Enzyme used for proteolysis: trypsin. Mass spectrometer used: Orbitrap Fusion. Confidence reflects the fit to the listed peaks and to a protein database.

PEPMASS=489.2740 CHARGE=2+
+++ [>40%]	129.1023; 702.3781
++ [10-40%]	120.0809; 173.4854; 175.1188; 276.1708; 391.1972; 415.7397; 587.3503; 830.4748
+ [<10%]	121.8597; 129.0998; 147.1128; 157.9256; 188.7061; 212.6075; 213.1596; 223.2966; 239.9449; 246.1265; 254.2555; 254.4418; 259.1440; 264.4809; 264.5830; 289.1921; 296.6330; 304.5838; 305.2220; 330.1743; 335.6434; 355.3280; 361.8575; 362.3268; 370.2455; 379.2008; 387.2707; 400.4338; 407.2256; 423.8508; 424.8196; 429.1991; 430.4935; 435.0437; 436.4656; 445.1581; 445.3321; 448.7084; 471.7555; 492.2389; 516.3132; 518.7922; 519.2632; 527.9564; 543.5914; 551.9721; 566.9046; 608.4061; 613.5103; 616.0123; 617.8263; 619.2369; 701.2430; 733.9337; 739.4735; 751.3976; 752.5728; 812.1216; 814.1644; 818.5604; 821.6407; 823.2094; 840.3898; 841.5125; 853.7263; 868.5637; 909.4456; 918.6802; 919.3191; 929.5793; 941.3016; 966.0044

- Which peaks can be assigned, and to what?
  {"120.0809": "imm(F)", "175.1188": "y1", "259.1440": "b2-17", "276.1708": "b2", "370.2455": "y3-17", "387.2707": "y3", "391.1972": "b3", "407.2256": "y7-17^2+", "415.7397": "y7^2+", "429.1991": "int. DAEI", "516.3132": "y4", "587.3503": "y5", "702.3781": "y6", "830.4748": "y7"}

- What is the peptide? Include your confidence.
  FKDAEIVR, probability 99%

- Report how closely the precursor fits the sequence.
  Error in ppm: -0.7 (calculated m/z 489.2744).

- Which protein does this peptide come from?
  Metal-dependent protein hydrolase (CHLRE_02g118900v5, A0A2K3E3H5), residues 28 to 35.